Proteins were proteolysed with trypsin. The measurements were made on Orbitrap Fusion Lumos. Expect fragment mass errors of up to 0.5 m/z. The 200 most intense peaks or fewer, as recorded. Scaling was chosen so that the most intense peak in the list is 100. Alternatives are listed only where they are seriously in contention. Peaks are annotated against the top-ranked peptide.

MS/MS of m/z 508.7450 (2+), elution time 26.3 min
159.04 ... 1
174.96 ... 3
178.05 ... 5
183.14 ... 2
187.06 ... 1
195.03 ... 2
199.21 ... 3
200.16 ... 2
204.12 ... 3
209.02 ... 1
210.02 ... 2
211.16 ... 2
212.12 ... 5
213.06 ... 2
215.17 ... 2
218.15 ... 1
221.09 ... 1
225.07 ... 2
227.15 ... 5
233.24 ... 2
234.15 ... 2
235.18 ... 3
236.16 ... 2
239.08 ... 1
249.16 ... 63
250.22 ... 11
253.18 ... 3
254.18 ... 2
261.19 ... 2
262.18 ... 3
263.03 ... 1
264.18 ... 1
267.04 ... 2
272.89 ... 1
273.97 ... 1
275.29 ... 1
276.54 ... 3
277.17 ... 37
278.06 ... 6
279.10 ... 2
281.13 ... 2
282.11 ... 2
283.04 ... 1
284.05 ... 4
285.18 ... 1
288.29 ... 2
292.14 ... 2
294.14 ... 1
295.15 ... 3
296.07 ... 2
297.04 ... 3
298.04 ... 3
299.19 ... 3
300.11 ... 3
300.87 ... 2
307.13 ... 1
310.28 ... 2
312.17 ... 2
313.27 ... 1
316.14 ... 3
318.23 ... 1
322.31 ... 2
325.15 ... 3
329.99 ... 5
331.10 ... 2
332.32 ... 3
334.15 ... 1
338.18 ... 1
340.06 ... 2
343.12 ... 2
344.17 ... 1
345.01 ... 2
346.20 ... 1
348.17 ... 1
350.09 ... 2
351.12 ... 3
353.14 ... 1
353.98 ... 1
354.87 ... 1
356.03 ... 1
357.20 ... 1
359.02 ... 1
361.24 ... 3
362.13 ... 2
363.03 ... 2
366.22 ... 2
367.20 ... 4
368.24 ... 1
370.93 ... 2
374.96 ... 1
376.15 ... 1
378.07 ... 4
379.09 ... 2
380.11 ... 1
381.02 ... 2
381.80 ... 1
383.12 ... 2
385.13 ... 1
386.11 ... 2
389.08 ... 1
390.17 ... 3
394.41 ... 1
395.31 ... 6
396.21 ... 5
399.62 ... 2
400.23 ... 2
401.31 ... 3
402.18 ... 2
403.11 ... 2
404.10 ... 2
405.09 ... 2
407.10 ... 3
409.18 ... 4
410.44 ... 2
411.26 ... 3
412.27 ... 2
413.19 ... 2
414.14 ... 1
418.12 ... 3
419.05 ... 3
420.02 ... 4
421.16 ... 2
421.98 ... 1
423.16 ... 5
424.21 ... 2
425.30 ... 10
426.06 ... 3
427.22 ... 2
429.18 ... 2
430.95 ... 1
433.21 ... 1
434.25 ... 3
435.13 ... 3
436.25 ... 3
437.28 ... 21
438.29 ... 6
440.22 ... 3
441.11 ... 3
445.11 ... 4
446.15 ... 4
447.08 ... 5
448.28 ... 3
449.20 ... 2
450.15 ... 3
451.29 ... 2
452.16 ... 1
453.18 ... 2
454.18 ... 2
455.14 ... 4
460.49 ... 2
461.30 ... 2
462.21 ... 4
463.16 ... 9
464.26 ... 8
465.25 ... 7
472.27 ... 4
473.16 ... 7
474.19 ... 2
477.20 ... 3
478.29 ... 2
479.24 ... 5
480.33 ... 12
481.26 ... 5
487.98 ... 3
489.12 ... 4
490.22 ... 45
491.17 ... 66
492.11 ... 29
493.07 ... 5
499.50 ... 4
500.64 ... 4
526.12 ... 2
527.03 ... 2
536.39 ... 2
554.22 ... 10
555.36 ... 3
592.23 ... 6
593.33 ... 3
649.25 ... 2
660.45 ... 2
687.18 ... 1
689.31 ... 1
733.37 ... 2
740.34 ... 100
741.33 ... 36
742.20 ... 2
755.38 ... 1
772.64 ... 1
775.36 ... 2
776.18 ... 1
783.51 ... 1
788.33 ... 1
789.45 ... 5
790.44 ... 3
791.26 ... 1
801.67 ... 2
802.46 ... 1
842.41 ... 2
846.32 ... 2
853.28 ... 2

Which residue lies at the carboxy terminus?
Arginine (R)

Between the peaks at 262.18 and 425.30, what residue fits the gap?
A difference of 163.12 is observed; it matches tyrosine (Y), residue mass 163.06.

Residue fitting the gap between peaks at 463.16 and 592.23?
The observed gap, 129.07, agrees with the residue mass of glutamate (E), 129.04.

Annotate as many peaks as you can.
| m/z | ion |
|---|---|
| 262.18 | y2 |
| 425.30 | y3 |
| 554.22 | y4 |
| 740.34 | y5 |
| 277.17 | b2 |
| 463.16 | b3 |
| 592.23 | b4 |
| 842.41 | b6 |
| 249.16 | a2 |
| 555.36 | y4 isotope |
| 741.33 | y5 isotope |

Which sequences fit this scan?
YIWEYSR
Posterior probability: 90%
Next best: none

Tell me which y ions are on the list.
y2, y3, y4 and y5.

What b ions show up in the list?
b2, b3, b4 and b6.

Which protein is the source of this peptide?
Bifunctional glutamate/proline--tRNA ligase (EPRS1, P07814), residues 419 to 425.

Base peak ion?
Assignment for m/z 740.34: y5, i.e. the last 5 residues (WEYSR), charge 1+.